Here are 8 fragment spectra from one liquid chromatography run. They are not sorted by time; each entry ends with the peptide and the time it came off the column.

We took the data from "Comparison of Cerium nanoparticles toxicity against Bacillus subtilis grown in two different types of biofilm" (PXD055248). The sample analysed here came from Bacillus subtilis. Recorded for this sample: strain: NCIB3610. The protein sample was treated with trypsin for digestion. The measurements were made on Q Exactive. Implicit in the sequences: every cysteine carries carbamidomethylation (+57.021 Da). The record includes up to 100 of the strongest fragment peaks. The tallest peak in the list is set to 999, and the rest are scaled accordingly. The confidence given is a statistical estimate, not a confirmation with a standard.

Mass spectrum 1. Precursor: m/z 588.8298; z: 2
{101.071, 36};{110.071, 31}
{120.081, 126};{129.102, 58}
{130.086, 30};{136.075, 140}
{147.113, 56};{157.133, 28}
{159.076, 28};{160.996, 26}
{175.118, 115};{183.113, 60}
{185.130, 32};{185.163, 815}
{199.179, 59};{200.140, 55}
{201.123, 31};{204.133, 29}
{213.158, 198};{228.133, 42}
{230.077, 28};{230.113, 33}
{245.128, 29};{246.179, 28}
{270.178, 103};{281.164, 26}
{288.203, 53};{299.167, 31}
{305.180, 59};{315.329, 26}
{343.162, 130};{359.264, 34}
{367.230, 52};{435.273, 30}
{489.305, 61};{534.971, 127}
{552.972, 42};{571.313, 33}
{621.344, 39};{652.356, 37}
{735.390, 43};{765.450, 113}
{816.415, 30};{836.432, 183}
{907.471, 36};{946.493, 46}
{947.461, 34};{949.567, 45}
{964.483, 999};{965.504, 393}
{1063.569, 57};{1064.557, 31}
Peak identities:
| m/z | ion |
|---|---|
| 175.118 | y1 +R |
| 288.203 | y2 +I |
| 435.273 | y3 +F |
| 621.344 | y4 +W |
| 735.390 | y5 +N |
| 836.432 | y6 +T |
| 907.471 | y7 +A |
| 964.483 | y8 +G |
| 1063.569 | y9 +V |
| 213.158 | b2 +LV |
| 270.178 | b3 +G |
| 946.493 | y8-H2O |
| 947.461 | y8-NH3 |
| 185.163 | a2 |
| 228.133 | int(VGA) |
| 230.113 | int(GAT) |
| 120.081 | Imm-F |
Peptide matches:
#1 LVGATNWFIR, confident
Eluted at 47.9 min

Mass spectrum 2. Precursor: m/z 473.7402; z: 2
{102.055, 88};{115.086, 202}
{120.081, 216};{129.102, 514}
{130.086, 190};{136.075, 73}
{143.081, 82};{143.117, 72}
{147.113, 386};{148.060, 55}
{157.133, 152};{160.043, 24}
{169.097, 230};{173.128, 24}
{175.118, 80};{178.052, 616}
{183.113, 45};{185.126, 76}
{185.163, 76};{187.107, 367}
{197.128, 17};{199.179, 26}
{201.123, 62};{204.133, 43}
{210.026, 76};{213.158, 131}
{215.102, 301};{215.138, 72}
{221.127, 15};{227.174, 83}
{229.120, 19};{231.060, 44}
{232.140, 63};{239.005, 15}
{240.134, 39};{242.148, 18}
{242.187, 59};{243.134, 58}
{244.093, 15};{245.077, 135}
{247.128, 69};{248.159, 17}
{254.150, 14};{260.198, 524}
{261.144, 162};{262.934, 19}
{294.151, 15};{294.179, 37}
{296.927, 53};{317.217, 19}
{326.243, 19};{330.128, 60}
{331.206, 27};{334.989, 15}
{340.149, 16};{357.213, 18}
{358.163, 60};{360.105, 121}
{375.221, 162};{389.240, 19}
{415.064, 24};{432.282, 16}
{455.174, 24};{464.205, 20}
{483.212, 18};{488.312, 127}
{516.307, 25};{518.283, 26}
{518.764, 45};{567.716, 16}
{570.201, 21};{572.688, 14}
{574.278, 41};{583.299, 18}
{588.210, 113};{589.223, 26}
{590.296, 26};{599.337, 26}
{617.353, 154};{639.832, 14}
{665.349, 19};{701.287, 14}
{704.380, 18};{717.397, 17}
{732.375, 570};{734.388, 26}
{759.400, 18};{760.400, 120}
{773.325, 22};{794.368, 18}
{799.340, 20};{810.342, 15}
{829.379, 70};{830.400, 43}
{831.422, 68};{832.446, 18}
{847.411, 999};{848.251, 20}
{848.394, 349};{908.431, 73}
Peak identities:
| m/z | ion |
|---|---|
| 147.113 | y1 +K |
| 260.198 | y2 +L |
| 375.221 | y3 +D |
| 488.312 | y4 +L |
| 617.353 | y5 +E |
| 732.375 | y6 +D |
| 847.411 | y7 +D |
| 215.102 | b2 +VD |
| 330.128 | b3 +D |
| 129.102 | y1-H2O |
| 130.086 | y1-NH3 |
| 242.187 | y2-H2O |
| 357.213 | y3-H2O |
| 599.337 | y5-H2O |
| 829.379 | y7-H2O |
| 187.107 | a2 |
| 201.123 | int(LD-CO) |
| 215.138 | int(EL-CO) |
| 229.120 | int(LD) |
| 231.060 | int(DD) |
| 243.134 | int(EL) |
| 245.077 | int(DE) |
| 340.149 | int(DEL-H2O) |
| 358.163 | int(DEL) |
| 360.105 | int(DDE) |
| 102.055 | Imm-E |
Peptide matches:
#1 VDDELDLK, confident
Eluted at 22.4 min

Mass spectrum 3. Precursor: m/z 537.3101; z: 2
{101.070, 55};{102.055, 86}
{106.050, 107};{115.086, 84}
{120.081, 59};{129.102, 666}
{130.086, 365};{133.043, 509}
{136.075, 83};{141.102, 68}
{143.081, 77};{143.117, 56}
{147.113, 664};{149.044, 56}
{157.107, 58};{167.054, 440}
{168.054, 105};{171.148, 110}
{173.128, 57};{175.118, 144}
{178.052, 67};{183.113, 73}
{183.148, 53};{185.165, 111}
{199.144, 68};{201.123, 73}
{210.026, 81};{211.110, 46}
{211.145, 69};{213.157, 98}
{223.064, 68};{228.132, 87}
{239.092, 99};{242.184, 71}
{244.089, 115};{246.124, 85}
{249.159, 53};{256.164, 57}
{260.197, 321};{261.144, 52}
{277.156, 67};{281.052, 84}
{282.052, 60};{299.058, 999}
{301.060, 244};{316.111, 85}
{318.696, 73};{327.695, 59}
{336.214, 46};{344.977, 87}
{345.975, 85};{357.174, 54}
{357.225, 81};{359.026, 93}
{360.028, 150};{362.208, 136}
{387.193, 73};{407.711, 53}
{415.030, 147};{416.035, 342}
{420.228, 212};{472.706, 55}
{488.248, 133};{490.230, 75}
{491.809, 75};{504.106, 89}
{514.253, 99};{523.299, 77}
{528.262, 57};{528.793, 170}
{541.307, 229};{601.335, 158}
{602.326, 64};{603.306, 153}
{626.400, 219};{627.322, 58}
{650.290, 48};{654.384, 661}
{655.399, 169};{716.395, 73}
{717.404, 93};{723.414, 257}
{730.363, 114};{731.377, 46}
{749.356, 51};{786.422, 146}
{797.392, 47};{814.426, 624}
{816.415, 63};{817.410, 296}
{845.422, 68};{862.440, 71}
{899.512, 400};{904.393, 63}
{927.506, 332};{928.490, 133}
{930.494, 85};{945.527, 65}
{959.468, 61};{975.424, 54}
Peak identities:
| m/z | ion |
|---|---|
| 147.113 | y1 +K |
| 260.197 | y2 +L |
| 420.228 | y3 +C |
| 717.404 | y6 +PSL |
| 357.225 | b3 +RLS |
| 541.307 | b5 +PS |
| 654.384 | b6 +L |
| 327.695 | b6²⁺ |
| 814.426 | b7 +C |
| 407.711 | b7²⁺ |
| 927.506 | b8 +L |
| 129.102 | y1-H2O |
| 130.086 | y1-NH3 |
| 602.326 | y5-H2O |
| 603.306 | y5-NH3 |
| 786.422 | y7-H2O |
| 899.512 | y8-H2O |
| 523.299 | b5-H2O |
| 318.696 | b6-H2O²⁺ |
| 797.392 | b7-NH3 |
| 626.400 | a6 |
| 528.793 | precursor-NH3²⁺ |
| 133.043 | Imm-C(cam) |
Peptide matches:
#1 RLSPSLCLK, confident
Eluted at 24.1 min

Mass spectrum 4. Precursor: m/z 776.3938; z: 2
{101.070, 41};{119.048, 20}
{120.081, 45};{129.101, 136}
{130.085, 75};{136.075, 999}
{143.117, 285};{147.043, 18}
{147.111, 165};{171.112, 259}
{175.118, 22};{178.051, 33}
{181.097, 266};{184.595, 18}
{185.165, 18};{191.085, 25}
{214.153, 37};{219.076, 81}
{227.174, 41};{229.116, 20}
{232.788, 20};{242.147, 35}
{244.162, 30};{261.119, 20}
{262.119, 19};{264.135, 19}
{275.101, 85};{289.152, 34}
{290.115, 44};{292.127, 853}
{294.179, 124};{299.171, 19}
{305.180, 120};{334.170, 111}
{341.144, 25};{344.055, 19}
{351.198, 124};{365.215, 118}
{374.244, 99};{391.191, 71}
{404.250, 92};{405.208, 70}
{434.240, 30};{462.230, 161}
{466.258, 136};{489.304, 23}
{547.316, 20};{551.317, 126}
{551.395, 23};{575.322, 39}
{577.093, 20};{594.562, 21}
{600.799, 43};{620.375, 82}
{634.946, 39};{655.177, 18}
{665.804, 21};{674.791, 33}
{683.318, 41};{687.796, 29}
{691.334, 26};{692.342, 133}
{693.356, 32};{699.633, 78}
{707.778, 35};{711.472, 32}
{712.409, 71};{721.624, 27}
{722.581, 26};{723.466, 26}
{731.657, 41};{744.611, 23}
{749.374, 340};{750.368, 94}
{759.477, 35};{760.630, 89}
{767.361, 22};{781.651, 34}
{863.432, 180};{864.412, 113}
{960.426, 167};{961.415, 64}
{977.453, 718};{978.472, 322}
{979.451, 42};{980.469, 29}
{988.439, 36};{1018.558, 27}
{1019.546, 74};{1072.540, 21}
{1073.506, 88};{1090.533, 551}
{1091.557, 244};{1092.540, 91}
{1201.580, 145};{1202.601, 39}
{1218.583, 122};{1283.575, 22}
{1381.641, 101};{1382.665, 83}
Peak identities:
| m/z | ion |
|---|---|
| 147.111 | y1 +K |
| 294.179 | y2 +F |
| 365.215 | y3 +A |
| 466.258 | y4 +T |
| 692.342 | y6 +PE |
| 749.374 | y7 +G |
| 863.432 | y8 +N |
| 977.453 | y9 +N |
| 1090.533 | y10 +I |
| 1218.583 | y11 +Q |
| 1381.641 | y12 +Y |
| 691.334 | y12²⁺ |
| 171.112 | b2 +AV |
| 334.170 | b3 +Y |
| 462.230 | b4 +Q |
| 575.322 | b5 +I |
| 129.101 | y1-H2O |
| 130.085 | y1-NH3 |
| 960.426 | y9-NH3 |
| 1072.540 | y10-H2O |
| 1073.506 | y10-NH3 |
| 1201.580 | y11-NH3 |
| 600.799 | y11-H2O²⁺ |
| 143.117 | a2 |
| 547.316 | a5 |
| 214.153 | int(QI-CO) |
| 242.147 | int(QI) |
| 292.127 | int(YQ) |
| 391.191 | int(VYQ) |
| 405.208 | int(YQI) |
| 101.070 | Imm-Q |
| 120.081 | Imm-F |
| 136.075 | Imm-Y |
Peptide matches:
#1 AVYQINNGPETAFK, confident
Eluted at 31.0 min

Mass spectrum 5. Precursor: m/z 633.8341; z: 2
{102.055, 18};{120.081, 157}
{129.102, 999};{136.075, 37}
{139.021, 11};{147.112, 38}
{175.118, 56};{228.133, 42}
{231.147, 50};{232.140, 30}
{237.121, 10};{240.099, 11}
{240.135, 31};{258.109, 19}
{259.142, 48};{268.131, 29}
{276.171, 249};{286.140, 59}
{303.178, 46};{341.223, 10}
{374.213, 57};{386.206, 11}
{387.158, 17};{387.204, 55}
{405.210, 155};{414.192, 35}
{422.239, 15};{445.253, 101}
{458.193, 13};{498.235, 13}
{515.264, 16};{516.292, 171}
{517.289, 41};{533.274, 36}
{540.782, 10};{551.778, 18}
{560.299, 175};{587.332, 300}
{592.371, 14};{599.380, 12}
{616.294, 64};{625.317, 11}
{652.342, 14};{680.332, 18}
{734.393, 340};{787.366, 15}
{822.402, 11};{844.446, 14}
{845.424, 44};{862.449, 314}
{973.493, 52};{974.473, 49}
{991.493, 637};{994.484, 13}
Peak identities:
| m/z | ion |
|---|---|
| 175.118 | y1 +R |
| 232.140 | y2 +G |
| 303.178 | y3 +A |
| 374.213 | y4 +A |
| 445.253 | y5 +A |
| 516.292 | y6 +A |
| 587.332 | y7 +A |
| 734.393 | y8 +F |
| 862.449 | y9 +Q |
| 991.493 | y10 +E |
| 560.299 | y11²⁺ +K |
| 276.171 | b2 +FK |
| 405.210 | b3 +E |
| 533.274 | b4 +Q |
| 680.332 | b5 +F |
| 822.402 | b7 +AA |
| 845.424 | y9-NH3 |
| 973.493 | y10-H2O |
| 974.473 | y10-NH3 |
| 551.778 | y11-NH3²⁺ |
| 259.142 | b2-NH3 |
| 387.204 | b3-H2O |
| 515.264 | b4-H2O |
| 652.342 | a5 |
| 625.317 | precursor-NH3²⁺ |
| 240.099 | int(EQ-H2O) |
| 258.109 | int(EQ) |
| 102.055 | Imm-E |
| 120.081 | Imm-F |
Peptide matches:
#1 FKEQFAAAAAGR, confident
Eluted at 17.9 min

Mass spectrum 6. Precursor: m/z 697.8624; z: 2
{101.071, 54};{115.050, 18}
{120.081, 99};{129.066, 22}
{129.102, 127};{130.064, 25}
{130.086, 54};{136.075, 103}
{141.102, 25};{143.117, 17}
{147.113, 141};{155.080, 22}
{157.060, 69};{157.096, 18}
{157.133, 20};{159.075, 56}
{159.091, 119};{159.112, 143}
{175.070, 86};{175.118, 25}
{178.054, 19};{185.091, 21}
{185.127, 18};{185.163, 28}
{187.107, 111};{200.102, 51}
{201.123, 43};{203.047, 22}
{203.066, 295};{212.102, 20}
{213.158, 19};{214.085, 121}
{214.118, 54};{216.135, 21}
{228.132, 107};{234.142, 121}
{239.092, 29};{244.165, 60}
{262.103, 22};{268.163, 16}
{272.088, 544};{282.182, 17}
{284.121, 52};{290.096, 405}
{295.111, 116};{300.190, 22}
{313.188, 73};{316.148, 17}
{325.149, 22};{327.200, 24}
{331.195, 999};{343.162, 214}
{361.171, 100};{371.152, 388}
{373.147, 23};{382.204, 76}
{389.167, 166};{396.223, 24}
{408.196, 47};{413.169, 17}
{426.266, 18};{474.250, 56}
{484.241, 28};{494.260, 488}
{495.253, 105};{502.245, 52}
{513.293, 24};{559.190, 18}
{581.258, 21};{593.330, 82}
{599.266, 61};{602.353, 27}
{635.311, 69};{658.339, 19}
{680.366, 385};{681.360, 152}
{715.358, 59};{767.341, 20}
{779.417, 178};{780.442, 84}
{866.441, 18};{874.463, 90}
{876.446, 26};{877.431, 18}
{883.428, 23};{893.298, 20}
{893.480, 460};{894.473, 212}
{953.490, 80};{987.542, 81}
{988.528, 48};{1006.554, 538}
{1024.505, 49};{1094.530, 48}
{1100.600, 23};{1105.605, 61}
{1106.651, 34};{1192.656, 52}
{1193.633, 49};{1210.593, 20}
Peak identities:
| m/z | ion |
|---|---|
| 147.113 | y1 +K |
| 234.142 | y2 +S |
| 331.195 | y3 +P |
| 494.260 | y4 +Y |
| 593.330 | y5 +V |
| 680.366 | y6 +S |
| 779.417 | y7 +V |
| 893.480 | y8 +N |
| 1006.554 | y9 +L |
| 1105.605 | y10 +V |
| 1192.656 | y11 +S |
| 203.066 | b2 +SD |
| 290.096 | b3 +S |
| 389.167 | b4 +V |
| 502.245 | b5 +L |
| 715.358 | b7 +NV |
| 129.102 | y1-H2O |
| 130.086 | y1-NH3 |
| 216.135 | y2-H2O |
| 313.188 | y3-H2O |
| 876.446 | y8-NH3 |
| 988.528 | y9-H2O |
| 272.088 | b3-H2O |
| 371.152 | b4-H2O |
| 484.241 | b5-H2O |
| 599.266 | b6-NH3 |
| 175.070 | a2 |
| 262.103 | a3 |
| 361.171 | a4 |
| 157.096 | int(PS-CO) |
| 159.112 | int(SV-CO) |
| 185.091 | int(PS) |
| 185.163 | int(VL-CO) |
| 187.107 | int(SV) |
| 213.158 | int(VL) |
| 214.118 | int(NV) |
| 228.132 | int(LN) |
| 282.182 | int(SVL-H2O) |
| 300.190 | int(SVL) |
| 327.200 | int(VLN) |
| 136.075 | Imm-Y |
Peptide matches:
#1 SDSVLNVSVYPSK, confident
Eluted at 34.8 min

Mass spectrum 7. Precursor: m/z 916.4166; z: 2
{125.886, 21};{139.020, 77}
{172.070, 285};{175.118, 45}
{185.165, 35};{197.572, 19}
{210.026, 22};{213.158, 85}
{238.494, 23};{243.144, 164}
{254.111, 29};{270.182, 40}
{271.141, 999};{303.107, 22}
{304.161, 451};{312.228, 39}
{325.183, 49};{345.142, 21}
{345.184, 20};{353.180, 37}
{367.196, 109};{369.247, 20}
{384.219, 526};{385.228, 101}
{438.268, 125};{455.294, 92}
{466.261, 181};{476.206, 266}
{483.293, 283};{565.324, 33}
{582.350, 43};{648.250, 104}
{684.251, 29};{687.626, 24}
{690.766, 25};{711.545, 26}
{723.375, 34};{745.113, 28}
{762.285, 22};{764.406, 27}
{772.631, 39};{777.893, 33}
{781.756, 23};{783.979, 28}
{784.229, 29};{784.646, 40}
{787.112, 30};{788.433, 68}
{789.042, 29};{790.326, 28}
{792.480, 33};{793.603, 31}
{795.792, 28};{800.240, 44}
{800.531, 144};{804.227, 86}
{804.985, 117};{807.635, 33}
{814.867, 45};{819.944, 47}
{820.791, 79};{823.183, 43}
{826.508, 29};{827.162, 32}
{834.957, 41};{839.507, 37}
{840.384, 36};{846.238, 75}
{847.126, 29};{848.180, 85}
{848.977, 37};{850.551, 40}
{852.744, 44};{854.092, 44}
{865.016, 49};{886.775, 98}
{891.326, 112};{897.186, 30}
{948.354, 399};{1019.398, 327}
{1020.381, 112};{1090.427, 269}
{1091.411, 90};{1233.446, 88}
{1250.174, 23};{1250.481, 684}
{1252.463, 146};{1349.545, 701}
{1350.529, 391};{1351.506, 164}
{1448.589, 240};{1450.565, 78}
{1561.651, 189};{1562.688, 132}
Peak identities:
| m/z | ion |
|---|---|
| 175.118 | y1 +R |
| 304.161 | y2 +E |
| 476.206 | y4 +GD |
| 648.250 | y6 +GD |
| 891.326 | y8 +NE |
| 948.354 | y9 +G |
| 1019.398 | y10 +A |
| 1090.427 | y11 +A |
| 1250.481 | y12 +C |
| 1349.545 | y13 +V |
| 1448.589 | y14 +V |
| 1561.651 | y15 +L |
| 172.070 | b2 +NG |
| 271.141 | b3 +V |
| 384.219 | b4 +L |
| 483.293 | b5 +V |
| 582.350 | b6 +V |
| 1233.446 | y12-NH3 |
| 254.111 | b3-NH3 |
| 367.196 | b4-NH3 |
| 466.261 | b5-NH3 |
| 565.324 | b6-NH3 |
| 243.144 | a3 |
| 455.294 | a5 |
| 213.158 | int(VL) |
| 303.107 | int(CAA) |
| 369.247 | int(GVLV) |
Peptide matches:
#1 NGVLVVCAAGNEGDGDER, confident
Eluted at 26.2 min

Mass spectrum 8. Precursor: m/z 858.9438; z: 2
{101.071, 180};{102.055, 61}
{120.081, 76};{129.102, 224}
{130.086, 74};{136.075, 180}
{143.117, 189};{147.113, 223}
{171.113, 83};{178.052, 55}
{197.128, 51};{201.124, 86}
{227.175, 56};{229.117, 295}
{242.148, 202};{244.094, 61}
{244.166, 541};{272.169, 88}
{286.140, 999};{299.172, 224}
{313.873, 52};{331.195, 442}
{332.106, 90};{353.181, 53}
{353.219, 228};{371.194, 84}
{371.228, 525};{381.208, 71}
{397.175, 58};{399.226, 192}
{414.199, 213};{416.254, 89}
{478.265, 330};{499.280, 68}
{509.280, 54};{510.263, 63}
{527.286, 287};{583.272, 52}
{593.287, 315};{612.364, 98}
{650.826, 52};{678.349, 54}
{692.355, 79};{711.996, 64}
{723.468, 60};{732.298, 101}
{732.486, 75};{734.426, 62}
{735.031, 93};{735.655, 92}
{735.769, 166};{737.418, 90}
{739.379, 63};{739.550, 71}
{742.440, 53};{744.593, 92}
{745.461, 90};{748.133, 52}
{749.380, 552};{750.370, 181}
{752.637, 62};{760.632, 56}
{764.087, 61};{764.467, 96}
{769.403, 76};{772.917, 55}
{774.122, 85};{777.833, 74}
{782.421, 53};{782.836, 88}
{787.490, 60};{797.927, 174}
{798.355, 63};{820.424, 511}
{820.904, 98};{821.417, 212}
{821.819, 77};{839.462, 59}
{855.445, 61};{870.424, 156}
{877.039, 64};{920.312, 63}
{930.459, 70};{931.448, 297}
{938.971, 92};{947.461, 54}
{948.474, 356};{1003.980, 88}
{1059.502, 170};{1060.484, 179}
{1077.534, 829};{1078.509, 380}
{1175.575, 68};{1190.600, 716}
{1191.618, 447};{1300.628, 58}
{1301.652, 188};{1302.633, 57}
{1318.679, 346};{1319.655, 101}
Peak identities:
| m/z | ion |
|---|---|
| 147.113 | y1 +K |
| 244.166 | y2 +P |
| 331.195 | y3 +S |
| 478.265 | y4 +F |
| 593.287 | y5 +D |
| 692.355 | y6 +V |
| 749.380 | y7 +G |
| 820.424 | y8 +A |
| 948.474 | y9 +Q |
| 1077.534 | y10 +E |
| 1190.600 | y11 +L |
| 1318.679 | y12 +Q |
| 229.117 | b2 +LD |
| 286.140 | b3 +G |
| 399.226 | b4 +L |
| 527.286 | b5 +Q |
| 769.403 | b7 +LE |
| 129.102 | y1-H2O |
| 130.086 | y1-NH3 |
| 930.459 | y9-H2O |
| 931.448 | y9-NH3 |
| 1059.502 | y10-H2O |
| 1060.484 | y10-NH3 |
| 1300.628 | y12-H2O |
| 1301.652 | y12-NH3 |
| 650.826 | y12-H2O²⁺ |
| 381.208 | b4-H2O |
| 509.280 | b5-H2O |
| 510.263 | b5-NH3 |
| 201.124 | a2 |
| 371.228 | a4 |
| 143.117 | int(GL-CO) |
| 171.113 | int(GL) |
| 242.148 | int(LQ) |
| 299.172 | int(GLQ) |
| 353.181 | int(QLE-H2O) |
| 371.194 | int(QLE) |
| 414.199 | int(DGLQ) |
| 101.071 | Imm-Q |
| 102.055 | Imm-E |
| 120.081 | Imm-F |
Peptide matches:
#1 LDGLQLEQAGVDFSPK, confident
Eluted at 46.1 min